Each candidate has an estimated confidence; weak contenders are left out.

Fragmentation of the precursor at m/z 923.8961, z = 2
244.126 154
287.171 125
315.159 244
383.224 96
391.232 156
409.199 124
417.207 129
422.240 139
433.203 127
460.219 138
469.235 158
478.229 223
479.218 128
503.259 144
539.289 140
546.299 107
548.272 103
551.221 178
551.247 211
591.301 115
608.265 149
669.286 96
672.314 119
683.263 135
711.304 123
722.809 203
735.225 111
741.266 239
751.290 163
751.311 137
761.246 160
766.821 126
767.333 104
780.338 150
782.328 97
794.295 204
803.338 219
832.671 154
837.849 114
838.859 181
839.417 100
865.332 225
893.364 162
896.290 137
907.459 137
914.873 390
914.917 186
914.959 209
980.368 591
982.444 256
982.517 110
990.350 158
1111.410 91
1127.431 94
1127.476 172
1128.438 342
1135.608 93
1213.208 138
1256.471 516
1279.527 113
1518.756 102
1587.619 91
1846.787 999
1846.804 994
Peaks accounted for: b3 244.126, a4 287.171, b4 315.159, b5-H2O 460.219, b5 478.229, y4 551.221, b6 591.301, y6 751.311, y12++ 766.821, y14++ 837.849, y7 865.332, prec-H2O++ 914.873, y8 980.368, b9 982.444, y9 1127.431, y10 1256.471, b12-NH3 1279.527, prec 1846.787
Likeliest peptide: TAAAYIEFDNAEDM[Oxidation]NR (confident)
Modifications: oxidation on M14
Precursor mass error: -3.4 ppm
Share of listed intensity explained: 38%
Cleavages seen: 10 of 15
Stretches of unproven order: T1-A2, A11-E12, D13-R16

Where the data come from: Protease for the digest: trypsin.